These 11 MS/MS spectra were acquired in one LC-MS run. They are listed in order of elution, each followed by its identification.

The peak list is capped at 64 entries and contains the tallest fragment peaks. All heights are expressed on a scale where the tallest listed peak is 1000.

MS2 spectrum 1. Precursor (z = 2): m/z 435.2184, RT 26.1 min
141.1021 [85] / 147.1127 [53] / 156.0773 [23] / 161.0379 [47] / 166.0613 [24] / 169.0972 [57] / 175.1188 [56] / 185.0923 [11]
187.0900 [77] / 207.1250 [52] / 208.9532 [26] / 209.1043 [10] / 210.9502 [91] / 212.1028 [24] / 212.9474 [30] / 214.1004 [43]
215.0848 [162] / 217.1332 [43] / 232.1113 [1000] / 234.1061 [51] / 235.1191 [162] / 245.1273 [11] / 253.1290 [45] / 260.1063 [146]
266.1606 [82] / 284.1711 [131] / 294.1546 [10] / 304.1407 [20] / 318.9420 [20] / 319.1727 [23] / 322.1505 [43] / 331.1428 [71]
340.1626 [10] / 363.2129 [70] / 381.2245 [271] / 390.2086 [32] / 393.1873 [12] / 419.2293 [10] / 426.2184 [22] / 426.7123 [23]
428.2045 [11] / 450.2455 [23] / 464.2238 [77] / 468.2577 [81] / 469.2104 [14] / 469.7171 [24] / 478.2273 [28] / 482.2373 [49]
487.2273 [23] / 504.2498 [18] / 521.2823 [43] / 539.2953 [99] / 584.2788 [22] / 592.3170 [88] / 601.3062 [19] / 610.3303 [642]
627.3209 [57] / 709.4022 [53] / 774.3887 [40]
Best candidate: C(cam)VAASPHK
Reliability: confident
Identified fragments:
147.1127,y1
185.0923,int SP
207.1250,int PH-28
232.1113,a2
235.1191,int PH
260.1063,b2
266.1606,y2-18
284.1711,y2
304.1407,int SPH-18
322.1505,int SPH
331.1428,b3
363.2129,y3-18
381.2245,y3
393.1873,int ASPH
426.2184,prec-18^2
450.2455,y4-18
468.2577,y4
521.2823,y5-18
539.2953,y5
592.3170,y6-18
610.3303,y6
709.4022,y7

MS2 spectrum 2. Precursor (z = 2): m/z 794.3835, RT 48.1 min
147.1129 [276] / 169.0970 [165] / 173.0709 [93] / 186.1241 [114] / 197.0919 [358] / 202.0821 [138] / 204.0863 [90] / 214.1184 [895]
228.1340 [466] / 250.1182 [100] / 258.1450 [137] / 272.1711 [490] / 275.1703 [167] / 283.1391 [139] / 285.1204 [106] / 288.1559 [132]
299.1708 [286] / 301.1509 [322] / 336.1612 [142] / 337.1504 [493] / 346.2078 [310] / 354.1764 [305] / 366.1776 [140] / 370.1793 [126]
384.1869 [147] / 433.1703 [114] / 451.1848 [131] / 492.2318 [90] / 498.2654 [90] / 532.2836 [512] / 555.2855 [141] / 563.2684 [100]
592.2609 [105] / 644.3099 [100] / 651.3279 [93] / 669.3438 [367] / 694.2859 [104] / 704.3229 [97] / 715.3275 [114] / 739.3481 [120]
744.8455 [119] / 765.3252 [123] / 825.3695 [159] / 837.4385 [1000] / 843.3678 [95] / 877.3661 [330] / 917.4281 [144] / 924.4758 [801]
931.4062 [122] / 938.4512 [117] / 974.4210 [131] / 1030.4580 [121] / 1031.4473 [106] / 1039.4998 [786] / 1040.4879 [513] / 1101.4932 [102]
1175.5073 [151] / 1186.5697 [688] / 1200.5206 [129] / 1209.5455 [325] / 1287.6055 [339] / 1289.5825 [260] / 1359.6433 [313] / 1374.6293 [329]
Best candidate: VNSTFDSPAHWAQK
Reliability: confident
Identified fragments:
147.1129,y1
169.0970,int PA
186.1241,a2
197.0919,b2-17
202.0821,int NS
214.1184,b2
258.1450,y2-17
275.1703,y2
283.1391,b3-18
301.1509,b3
346.2078,y3
384.1869,b4-18
451.1848,int STFD
492.2318,int PAHW
532.2836,y4
563.2684,int PAHWA
644.3099,y11^2
669.3438,y5
744.8455,y13^2
837.4385,y7
924.4758,y8
1039.4998,y9
1186.5697,y10
1287.6055,y11
1374.6293,y12

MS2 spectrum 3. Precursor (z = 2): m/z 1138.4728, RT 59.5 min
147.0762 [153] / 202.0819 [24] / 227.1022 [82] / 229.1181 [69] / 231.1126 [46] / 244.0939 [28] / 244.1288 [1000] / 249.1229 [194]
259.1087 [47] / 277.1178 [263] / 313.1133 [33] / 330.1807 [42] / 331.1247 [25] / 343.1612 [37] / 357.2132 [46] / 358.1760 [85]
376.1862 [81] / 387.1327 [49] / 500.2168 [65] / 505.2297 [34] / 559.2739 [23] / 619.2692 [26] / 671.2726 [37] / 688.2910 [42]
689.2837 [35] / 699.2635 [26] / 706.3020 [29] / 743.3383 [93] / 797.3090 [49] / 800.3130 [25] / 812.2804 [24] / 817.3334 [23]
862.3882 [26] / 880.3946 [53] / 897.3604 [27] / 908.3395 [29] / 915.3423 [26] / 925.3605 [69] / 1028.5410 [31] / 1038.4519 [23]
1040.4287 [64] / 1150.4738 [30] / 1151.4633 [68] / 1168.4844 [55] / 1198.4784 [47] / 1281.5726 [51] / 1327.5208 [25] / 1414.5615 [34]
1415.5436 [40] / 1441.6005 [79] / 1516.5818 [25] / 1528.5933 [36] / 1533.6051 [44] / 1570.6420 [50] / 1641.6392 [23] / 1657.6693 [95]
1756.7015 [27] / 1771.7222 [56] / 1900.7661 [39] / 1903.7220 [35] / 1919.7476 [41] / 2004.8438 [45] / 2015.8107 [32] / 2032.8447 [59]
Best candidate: EFVENSEC(cam)IQC(cam)HPEC(cam)LPQ
Reliability: confident
Identified fragments:
147.0762,y1
202.0819,int NS
227.1022,y2-17
229.1181,int VE
244.0939,int EN
244.1288,y2
249.1229,a2
259.1087,b2-18
277.1178,b2
313.1133,int ENS-18
331.1247,int ENS
343.1612,int VEN
357.2132,y3
358.1760,b3-18
376.1862,b3
387.1327,int PEC(cam)
500.2168,y4-17
505.2297,b4
619.2692,b5
688.2910,b6-18
689.2837,b6-17
706.3020,b6
743.3383,y6
817.3334,b7-18
862.3882,y7-18
880.3946,y7
1040.4287,y8
1150.4738,y9-18
1151.4633,y9-17
1168.4844,y9
1281.5726,y10
1441.6005,y11
1516.5818,b12-17
1533.6051,b12
1570.6420,y12
1657.6693,y13
1771.7222,y14
1900.7661,y15
1919.7476,b15
2015.8107,b16-17

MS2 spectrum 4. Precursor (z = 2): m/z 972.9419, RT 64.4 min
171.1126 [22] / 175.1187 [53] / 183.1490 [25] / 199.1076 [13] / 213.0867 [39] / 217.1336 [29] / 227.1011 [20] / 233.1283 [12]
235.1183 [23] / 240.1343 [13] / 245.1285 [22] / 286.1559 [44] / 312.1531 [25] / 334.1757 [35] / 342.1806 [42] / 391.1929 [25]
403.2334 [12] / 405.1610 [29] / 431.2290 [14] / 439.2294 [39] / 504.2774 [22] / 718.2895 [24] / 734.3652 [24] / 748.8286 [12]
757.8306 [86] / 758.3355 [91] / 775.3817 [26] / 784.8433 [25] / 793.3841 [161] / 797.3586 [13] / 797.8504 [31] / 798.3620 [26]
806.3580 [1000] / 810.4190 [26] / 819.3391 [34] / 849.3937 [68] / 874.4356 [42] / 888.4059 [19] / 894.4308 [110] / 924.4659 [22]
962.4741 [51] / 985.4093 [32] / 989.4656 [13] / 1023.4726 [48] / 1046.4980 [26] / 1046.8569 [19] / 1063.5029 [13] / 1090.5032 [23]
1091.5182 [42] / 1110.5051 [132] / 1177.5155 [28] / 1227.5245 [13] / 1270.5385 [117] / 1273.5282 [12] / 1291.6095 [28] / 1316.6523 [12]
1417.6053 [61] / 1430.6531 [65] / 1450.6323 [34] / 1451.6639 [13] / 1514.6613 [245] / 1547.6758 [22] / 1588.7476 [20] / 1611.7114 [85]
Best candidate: IGYPPFC(cam)SETPQETYR
Reliability: confident
Identified fragments:
171.1126,b2
175.1187,y1
199.1076,int TP
217.1336,int PF-28
245.1285,int PF
334.1757,b3
342.1806,int PPF
403.2334,a4
405.1610,int PFC(cam)
431.2290,b4
439.2294,y3
718.2895,int PPFC(cam)SE
748.8286,y12-18^2
757.8306,y12^2
758.3355,y12^2 M+1
793.3841,y6
797.3586,y13-18^2
797.8504,y13-17^2
806.3580,y13^2
894.4308,y7
1023.4726,y8
1110.5051,y9
1270.5385,y10
1417.6053,y11
1514.6613,y12
1611.7114,y13

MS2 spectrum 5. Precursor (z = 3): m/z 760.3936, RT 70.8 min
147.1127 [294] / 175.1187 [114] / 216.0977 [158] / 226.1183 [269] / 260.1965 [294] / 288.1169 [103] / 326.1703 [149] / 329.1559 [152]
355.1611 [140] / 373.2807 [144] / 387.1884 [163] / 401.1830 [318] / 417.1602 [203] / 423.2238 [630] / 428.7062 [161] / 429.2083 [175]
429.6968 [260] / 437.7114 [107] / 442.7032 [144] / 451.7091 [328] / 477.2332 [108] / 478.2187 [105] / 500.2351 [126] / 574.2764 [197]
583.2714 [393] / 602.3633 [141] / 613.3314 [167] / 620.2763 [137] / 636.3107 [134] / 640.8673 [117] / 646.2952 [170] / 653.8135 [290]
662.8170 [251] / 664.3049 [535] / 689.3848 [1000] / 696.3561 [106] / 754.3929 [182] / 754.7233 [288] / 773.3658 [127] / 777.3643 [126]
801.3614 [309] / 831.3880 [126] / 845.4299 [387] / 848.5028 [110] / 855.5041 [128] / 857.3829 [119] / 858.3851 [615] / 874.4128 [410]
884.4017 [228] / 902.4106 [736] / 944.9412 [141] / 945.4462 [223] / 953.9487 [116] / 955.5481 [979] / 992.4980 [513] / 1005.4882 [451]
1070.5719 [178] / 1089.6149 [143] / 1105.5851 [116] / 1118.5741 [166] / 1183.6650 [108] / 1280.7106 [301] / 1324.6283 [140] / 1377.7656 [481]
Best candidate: RGDSFTHTPPLDPQELDILK
Reliability: confident
Identified fragments:
147.1127,y1
226.1183,int PQ
260.1965,y2
326.1703,int PLD
329.1559,b3
355.1611,int PQE
373.2807,y3
401.1830,b7^2
423.2238,int PPLD
442.7032,b8-18^2
451.7091,b8^2
500.2351,b9^2
583.2714,int PQELD
636.3107,a6
646.2952,b6-18
653.8135,b12-18^2
662.8170,b12^2
664.3049,b6
689.3848,y12^2
696.3561,int PQELDI
754.3929,prec-18^3
754.7233,prec-17^3
773.3658,a7
801.3614,b7
831.3880,b15-17^2
874.4128,a8
884.4017,b8-18
902.4106,b8
944.9412,b17-18^2
945.4462,b17-18^2 M+1
953.9487,b17^2
955.5481,y8
1070.5719,y9
1183.6650,y10
1280.7106,y11
1324.6283,b12
1377.7656,y12

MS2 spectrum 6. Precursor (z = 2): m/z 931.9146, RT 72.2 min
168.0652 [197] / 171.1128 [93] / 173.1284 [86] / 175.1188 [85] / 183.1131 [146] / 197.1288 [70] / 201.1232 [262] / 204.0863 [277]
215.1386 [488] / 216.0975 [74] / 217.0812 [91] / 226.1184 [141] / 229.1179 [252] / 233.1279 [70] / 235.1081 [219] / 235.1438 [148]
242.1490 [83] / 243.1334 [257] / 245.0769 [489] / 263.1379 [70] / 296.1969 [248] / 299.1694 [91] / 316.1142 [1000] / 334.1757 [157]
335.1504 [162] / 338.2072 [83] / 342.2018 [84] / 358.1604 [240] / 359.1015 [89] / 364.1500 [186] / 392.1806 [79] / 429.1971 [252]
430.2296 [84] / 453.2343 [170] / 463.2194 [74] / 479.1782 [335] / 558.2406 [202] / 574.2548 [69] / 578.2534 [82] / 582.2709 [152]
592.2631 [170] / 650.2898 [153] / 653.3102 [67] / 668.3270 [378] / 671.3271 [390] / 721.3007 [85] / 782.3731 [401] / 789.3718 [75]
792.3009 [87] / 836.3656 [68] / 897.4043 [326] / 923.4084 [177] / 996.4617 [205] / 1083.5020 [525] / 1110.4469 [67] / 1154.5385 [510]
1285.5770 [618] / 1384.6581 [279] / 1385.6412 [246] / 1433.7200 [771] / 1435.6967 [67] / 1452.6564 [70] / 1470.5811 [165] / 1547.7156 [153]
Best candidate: DEAYVMASVDNPHVC(cam)R
Reliability: confident
Identified fragments:
175.1188,y1
217.0812,a2
235.1081,int AY
235.1438,int YV-28
245.0769,b2
263.1379,int YV
316.1142,b3
334.1757,int AYV
335.1504,y2
364.1500,int EAY
463.2194,int EAYV
479.1782,b4
578.2534,b5
668.3270,y5
782.3731,y6
897.4043,y7
923.4084,prec-17^2
996.4617,y8
1083.5020,y9
1154.5385,y10
1285.5770,y11
1384.6581,y12
1547.7156,y13

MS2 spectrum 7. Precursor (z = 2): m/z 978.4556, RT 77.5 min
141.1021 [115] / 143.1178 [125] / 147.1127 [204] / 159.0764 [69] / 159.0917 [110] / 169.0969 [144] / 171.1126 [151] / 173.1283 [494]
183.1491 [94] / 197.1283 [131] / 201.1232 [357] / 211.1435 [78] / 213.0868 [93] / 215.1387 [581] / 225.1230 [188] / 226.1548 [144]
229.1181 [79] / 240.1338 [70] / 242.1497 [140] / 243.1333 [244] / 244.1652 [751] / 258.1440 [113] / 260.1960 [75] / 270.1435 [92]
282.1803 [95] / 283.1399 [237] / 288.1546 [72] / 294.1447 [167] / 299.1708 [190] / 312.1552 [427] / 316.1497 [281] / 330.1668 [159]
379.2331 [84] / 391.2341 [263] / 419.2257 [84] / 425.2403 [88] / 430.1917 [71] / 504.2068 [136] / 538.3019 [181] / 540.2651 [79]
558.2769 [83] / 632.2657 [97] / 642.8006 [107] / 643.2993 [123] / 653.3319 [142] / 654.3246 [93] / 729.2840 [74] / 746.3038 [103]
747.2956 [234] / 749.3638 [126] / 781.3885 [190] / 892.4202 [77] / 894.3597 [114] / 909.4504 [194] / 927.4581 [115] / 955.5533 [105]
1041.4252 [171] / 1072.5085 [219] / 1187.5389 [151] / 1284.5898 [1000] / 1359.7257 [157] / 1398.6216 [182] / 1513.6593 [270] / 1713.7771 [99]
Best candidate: Q(deam)ISLDNPDYQQDFFPK
Reliability: confident
Identified fragments:
147.1127,y1
173.1283,int IS-28
201.1232,int IS
213.0868,int PD
215.1387,a2
225.1230,b2-18
226.1548,y2-18
229.1181,int LD
243.1333,b2
244.1652,y2
312.1552,b3-18
316.1497,int SLD
330.1668,b3
391.2341,y3
425.2403,b4-18
430.1917,int SLDN
504.2068,int PDYQ
538.3019,y4
540.2651,b5-18
558.2769,b5
632.2657,int PDYQQ
642.8006,y10^2
643.2993,y10^2 M+1
653.3319,y5
747.2956,int PDYQQD
781.3885,y6
892.4202,y7-17
909.4504,y7
1072.5085,y8
1187.5389,y9
1284.5898,y10
1398.6216,y11
1513.6593,y12
1713.7771,y14

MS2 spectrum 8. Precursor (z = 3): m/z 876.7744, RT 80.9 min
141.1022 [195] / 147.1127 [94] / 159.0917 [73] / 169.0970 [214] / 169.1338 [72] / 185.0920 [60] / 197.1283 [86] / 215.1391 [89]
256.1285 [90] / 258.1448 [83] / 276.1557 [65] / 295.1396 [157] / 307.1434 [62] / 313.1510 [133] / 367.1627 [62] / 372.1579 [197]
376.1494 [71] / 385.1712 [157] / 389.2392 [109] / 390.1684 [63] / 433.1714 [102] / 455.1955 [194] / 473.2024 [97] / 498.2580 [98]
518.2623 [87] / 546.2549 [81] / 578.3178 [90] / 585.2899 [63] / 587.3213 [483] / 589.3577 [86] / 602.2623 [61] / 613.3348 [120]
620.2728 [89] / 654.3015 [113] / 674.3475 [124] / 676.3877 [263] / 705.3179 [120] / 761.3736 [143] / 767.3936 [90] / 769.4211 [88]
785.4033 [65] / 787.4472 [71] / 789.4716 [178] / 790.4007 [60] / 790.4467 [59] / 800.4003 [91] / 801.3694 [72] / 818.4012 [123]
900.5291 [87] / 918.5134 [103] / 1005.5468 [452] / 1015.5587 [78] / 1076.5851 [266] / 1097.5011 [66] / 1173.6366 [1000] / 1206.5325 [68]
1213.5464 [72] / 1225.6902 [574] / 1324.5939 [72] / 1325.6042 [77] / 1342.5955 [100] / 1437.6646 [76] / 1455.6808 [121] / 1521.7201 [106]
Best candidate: ELM(ox)TFGSKPYDGIPASEISSILEK
Reliability: confident
Identified fragments:
141.1022,int PA-28
147.1127,y1
169.0970,int PA
215.1391,a2
256.1285,int PAS
258.1448,y2-18
276.1557,y2
372.1579,b3-18
376.1494,int PYD
385.1712,int PASE
389.2392,y3
390.1684,b3
433.1714,int PYDG
473.2024,b4-18
498.2580,int PASEI
546.2549,int PYDGI
578.3178,y11-18^2
585.2899,int PASEIS
587.3213,y11^2
589.3577,y5
620.2728,b5-18
676.3877,y6
789.4716,y7
918.5134,y8
1005.5468,y9
1076.5851,y10
1173.6366,y11
1324.5939,b12-18
1325.6042,b12-18 M+1
1342.5955,b12
1437.6646,b13-18
1455.6808,b13

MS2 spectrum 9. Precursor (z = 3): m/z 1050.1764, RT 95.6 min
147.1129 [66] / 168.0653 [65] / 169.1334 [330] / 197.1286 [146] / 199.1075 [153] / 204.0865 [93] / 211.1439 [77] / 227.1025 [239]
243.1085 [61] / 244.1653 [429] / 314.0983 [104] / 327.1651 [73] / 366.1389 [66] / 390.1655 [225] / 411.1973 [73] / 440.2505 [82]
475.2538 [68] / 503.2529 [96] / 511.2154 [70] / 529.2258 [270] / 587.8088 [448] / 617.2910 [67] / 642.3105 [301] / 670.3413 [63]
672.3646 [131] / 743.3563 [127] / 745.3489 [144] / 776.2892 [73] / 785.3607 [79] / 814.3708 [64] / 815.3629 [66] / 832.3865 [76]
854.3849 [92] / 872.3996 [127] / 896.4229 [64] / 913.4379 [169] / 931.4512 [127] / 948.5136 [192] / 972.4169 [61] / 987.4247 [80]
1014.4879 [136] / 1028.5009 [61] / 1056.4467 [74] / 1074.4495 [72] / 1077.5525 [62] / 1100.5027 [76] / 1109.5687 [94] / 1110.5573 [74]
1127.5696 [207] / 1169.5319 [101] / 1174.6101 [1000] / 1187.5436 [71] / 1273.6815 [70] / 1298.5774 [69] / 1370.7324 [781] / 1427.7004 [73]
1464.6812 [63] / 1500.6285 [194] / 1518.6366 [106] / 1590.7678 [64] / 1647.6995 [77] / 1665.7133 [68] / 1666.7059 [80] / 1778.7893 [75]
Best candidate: SDPTGALTEDSIDDTFLPVPEYINQSVPK
Reliability: confident
Identified fragments:
147.1129,y1
169.1334,int PV-28
197.1286,int PV
199.1075,int PT
211.1439,int LP
227.1025,int PE
243.1085,int NQ
244.1653,y2
327.1651,int PTGA
390.1655,int PEY
440.2505,int PTGAL
503.2529,int PEYI
511.2154,b6-18
529.2258,b6
587.8088,y10^2
617.2910,int PEYIN
642.3105,b7
672.3646,y6
743.3563,b8
745.3489,int PEYINQ
854.3849,b9-18
872.3996,b9
948.5136,y8
987.4247,b10
1056.4467,b11-18
1074.4495,b11
1077.5525,y9
1169.5319,b12-18
1174.6101,y10
1187.5436,b12
1273.6815,y11
1370.7324,y12
1500.6285,b15-18
1518.6366,b15
1647.6995,b16-18
1665.7133,b16
1666.7059,b16 M+1
1778.7893,b17

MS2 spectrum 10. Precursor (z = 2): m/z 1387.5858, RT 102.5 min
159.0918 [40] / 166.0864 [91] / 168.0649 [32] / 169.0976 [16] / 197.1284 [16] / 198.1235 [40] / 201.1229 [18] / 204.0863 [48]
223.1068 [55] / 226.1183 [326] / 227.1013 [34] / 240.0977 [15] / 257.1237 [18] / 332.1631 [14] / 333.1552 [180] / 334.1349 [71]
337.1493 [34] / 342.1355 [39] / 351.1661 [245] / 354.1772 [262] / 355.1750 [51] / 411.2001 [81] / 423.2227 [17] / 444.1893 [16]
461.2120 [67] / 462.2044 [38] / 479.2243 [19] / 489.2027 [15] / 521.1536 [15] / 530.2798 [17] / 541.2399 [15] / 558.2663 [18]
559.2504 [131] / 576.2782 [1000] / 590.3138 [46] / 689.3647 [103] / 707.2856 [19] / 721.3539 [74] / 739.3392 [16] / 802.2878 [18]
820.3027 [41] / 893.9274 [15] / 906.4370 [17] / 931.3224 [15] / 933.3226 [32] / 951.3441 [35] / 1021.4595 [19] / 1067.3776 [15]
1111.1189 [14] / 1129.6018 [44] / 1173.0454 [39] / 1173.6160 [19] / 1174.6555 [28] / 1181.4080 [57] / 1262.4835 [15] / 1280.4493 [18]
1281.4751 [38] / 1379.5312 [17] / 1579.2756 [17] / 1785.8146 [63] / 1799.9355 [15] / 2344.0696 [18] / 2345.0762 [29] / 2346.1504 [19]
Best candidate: ALM(ox)DEEDMDDVVDADEYLIPQQGF
Reliability: confident
Identified fragments:
166.0864,y1
198.1235,int PQ-28
223.1068,y2
226.1183,int PQ
257.1237,int QQ
332.1631,b3
333.1552,y3-18
351.1661,y3
354.1772,int PQQ
411.2001,int PQQG
461.2120,y4-18
479.2243,y4
521.1536,int M(ox)DEE
559.2504,y5-17
576.2782,y5
689.3647,y6
802.2878,b7-18
820.3027,b7
933.3226,b8-18
951.3441,b8
1181.4080,b10
1379.5312,b12

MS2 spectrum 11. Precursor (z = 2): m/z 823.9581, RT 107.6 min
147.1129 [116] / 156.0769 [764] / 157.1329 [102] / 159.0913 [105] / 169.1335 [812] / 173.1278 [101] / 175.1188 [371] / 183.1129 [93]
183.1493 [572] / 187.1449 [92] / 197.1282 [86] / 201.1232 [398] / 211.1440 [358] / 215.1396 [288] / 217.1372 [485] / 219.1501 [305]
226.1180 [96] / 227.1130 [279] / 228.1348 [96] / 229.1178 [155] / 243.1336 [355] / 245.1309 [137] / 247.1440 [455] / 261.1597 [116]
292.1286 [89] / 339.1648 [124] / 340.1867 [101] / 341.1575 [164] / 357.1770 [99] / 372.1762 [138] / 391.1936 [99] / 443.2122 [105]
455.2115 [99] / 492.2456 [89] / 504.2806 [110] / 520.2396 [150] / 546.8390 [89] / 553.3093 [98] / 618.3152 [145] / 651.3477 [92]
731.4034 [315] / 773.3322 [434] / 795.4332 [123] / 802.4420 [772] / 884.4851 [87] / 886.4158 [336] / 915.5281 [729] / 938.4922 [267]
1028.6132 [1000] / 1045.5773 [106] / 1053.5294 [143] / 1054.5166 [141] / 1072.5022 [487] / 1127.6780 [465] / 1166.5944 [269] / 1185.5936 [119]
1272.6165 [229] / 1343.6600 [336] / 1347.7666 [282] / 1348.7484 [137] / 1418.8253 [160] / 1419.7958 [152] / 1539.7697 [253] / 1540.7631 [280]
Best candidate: EVAGYVLIALNTVER
Reliability: confident
Identified fragments:
175.1188,y1
201.1232,a2
228.1348,int VAG
229.1178,b2
292.1286,int AGY
339.1648,b4-18
357.1770,b4
492.2456,a5
504.2806,y4
520.2396,b5
618.3152,y5
731.4034,y6
802.4420,y7
915.5281,y8
1028.6132,y9
1127.6780,y10
1347.7666,y12

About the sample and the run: The specimen is from Homo sapiens. Conditions of this sample: material: cells; genotype: wild type EGFR; extract: EGFR immunoprecipitate; method: AP-MS, Q Exactive. Fragment ions were generated by HCD.